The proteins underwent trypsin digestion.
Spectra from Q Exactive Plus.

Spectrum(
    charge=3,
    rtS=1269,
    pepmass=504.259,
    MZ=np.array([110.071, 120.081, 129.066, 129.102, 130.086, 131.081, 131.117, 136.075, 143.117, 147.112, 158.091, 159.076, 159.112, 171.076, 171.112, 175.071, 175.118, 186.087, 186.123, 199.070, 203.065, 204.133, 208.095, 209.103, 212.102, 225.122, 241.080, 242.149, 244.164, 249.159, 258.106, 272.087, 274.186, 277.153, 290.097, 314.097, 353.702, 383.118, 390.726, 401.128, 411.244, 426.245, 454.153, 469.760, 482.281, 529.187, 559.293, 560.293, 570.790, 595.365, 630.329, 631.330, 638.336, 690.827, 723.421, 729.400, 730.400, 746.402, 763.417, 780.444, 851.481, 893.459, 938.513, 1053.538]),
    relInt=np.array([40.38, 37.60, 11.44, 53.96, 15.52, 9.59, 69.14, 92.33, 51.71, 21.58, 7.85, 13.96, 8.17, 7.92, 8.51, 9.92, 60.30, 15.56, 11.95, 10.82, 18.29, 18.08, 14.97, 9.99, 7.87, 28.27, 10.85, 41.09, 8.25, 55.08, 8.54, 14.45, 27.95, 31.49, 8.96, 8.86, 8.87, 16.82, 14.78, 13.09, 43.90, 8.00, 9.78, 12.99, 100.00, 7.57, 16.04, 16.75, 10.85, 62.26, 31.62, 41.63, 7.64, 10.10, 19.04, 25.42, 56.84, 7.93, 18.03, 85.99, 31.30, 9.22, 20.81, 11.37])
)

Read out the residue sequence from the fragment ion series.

The precursor at m/z 504.259 with charge 3+ has a neutral mass of 1509.755 Da.

The y series is read from the C-terminus and starts from water plus a proton (19.018):
y1 175.118: +156.100 = R
y2 274.186: +99.068 = V
y3 411.244: +137.058 = H
y4 482.281: +71.037 = A
y5 595.365: +113.084 = L/I
y6 723.421: +128.056 = Q
y7 780.444: +57.023 = G
y8 851.481: +71.037 = A
y9 938.513: +87.032 = S
y10 1053.538: +115.025 = D
From the final y ion to the whole peptide (MH+): 457.22 = an unresolved gap

These steps get as far as <457.22>DSAGQLAHVR, leaving the gaps open. I and L are not distinguished.

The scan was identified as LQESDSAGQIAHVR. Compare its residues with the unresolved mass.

457.22: LQES, 457.217 by calculation
Its calculated mass is 1509.754 Da, and the precursor gives 1509.755.

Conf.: secure
Peak annotations:
175.118,y1
274.186,y2
411.244,y3
482.281,y4
595.365,y5
723.421,y6
780.444,y7
390.726,y7++
851.481,y8
426.245,y8++
938.513,y9
469.760,y9++
1053.538,y10
570.790,y11++
242.149,b2
158.091,y1-NH3
353.702,y6-NH3++
763.417,y7-NH3
690.827,y13-NH3++
225.122,b2-NH3
129.066,internal-AG
131.081,internal-SA-CO
159.076,internal-SA
175.071,internal-SD-CO
186.087,internal-GQ
203.065,internal-SD
209.103,internal-AH
258.106,internal-QE
272.087,internal-SDS-H2O
290.097,internal-SDS
110.071,imm(H)